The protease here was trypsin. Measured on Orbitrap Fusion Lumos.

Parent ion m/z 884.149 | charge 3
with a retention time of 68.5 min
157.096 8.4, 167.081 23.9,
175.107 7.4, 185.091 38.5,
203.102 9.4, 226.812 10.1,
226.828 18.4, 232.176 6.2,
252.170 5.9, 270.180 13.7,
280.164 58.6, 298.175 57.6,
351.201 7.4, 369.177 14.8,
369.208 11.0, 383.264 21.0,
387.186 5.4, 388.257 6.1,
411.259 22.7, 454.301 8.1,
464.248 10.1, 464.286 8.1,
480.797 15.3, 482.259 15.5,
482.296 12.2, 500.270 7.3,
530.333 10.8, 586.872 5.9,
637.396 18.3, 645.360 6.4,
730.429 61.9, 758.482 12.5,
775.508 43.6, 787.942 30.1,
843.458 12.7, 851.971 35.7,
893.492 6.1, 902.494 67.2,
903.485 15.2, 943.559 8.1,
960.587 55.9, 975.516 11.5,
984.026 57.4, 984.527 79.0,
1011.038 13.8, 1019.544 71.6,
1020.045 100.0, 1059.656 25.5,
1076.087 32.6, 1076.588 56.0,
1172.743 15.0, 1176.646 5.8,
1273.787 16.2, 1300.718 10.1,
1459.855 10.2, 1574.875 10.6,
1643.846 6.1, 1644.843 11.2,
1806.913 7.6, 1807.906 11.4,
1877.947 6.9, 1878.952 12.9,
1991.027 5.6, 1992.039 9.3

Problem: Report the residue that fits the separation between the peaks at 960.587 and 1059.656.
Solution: The separation is 99.069, consistent with valine (V) at residue mass 99.068.

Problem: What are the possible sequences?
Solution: TTPSIIAYTQDGETLVGQPAK[TMTpro]R (almost certain)

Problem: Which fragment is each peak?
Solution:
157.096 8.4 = int VG, 167.081 23.9 = none,
175.107 7.4 = a2, 185.091 38.5 = b2-H2O,
203.102 9.4 = b2, 226.812 10.1 = none,
226.828 18.4 = none, 232.176 6.2 = none,
252.170 5.9 = none, 270.180 13.7 = int LVG,
280.164 58.6 = int PSI-H2O, 298.175 57.6 = int PSI,
351.201 7.4 = none, 369.177 14.8 = b4-H2O,
369.208 11.0 = none, 383.264 21.0 = none,
387.186 5.4 = b4, 388.257 6.1 = y4++,
411.259 22.7 = int PSII, 454.301 8.1 = none,
464.248 10.1 = none, 464.286 8.1 = none,
480.797 15.3 = y6++, 482.259 15.5 = b5-H2O,
482.296 12.2 = int PSIIA, 500.270 7.3 = b5,
530.333 10.8 = y7++, 586.872 5.9 = y8++,
637.396 18.3 = y9++, 645.360 6.4 = int PSIIAY,
730.429 61.9 = y11++, 758.482 12.5 = y4-NH3,
775.508 43.6 = y4, 787.942 30.1 = y12++,
843.458 12.7 = y13-NH3++, 851.971 35.7 = y13++,
893.492 6.1 = y14-H2O++, 902.494 67.2 = y14++,
903.485 15.2 = none, 943.559 8.1 = y6-NH3,
960.587 55.9 = y6, 975.516 11.5 = y15-NH3++,
984.026 57.4 = y15++, 984.527 79.0 = y15++ isotope,
1011.038 13.8 = y16-NH3++, 1019.544 71.6 = y16++,
1020.045 100.0 = y16++ isotope, 1059.656 25.5 = y7,
1076.087 32.6 = y17++, 1076.588 56.0 = y17++ isotope,
1172.743 15.0 = y8, 1176.646 5.8 = none,
1273.787 16.2 = y9, 1300.718 10.1 = none,
1459.855 10.2 = y11, 1574.875 10.6 = y12,
1643.846 6.1 = none, 1644.843 11.2 = none,
1806.913 7.6 = none, 1807.906 11.4 = none,
1877.947 6.9 = none, 1878.952 12.9 = none,
1991.027 5.6 = none, 1992.039 9.3 = none

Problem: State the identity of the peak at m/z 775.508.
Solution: The peak at m/z 775.508 is assigned to y4, which represents the last 4 residues (PAKR), charge 1+.

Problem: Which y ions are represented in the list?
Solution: y4, y6, y7, y8, y9, y11, y12, y13, y14, y15, y16 and y17.

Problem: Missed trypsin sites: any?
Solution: It contains 1, located after K21.